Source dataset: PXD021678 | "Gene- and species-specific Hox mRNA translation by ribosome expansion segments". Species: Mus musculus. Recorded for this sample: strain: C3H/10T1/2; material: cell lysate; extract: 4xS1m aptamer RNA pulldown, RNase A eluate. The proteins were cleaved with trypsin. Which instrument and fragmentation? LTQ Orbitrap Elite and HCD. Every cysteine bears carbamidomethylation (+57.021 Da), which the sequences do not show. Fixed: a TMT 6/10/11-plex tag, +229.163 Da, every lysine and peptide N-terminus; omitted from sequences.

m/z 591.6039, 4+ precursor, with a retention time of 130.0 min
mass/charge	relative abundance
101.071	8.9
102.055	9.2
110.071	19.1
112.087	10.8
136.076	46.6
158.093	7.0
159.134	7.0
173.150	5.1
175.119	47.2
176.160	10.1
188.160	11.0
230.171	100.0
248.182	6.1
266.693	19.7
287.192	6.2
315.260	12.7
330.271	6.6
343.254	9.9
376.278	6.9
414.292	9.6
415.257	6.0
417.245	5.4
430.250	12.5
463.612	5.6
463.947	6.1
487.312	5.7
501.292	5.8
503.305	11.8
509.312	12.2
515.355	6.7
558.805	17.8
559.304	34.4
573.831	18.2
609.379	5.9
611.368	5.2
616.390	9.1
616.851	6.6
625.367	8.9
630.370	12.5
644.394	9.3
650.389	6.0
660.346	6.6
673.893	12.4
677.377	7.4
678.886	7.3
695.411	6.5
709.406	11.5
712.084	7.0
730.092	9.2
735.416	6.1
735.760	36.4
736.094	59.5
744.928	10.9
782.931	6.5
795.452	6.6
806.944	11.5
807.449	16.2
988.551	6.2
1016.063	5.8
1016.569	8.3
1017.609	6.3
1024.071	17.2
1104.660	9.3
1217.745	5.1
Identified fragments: {"101.071": "imm Q", "102.055": "imm E", "112.087": "imm R-NH3", "158.093": "y1-NH3", "175.119": "y1", "230.171": "cleaved tag", "266.693": "y2++", "287.192": "b1", "415.257": "b2", "509.312": "b6++", "515.355": "y2-NH3", "559.304": "b4", "573.831": "b7++", "609.379": "y9++", "630.370": "b8++", "644.394": "y3-NH3", "650.389": "y14+++", "660.346": "b5", "673.893": "b9++", "709.406": "b10++", "744.928": "b11++", "795.452": "b12++", "1017.609": "b6", "1104.660": "y8", "1217.745": "y9"}
Candidate: GQGSTKELSAATLEKR
Estimated confidence: confident
Mods: only the fixed ones
Calculated monoisotopic mass: 2362.3789 Da
Explained intensity: 46%
Bond coverage: 13 of 15
Neutral mass: 2362.386 Da
Order not fixed by the main ion series: G3-S4, L13-E14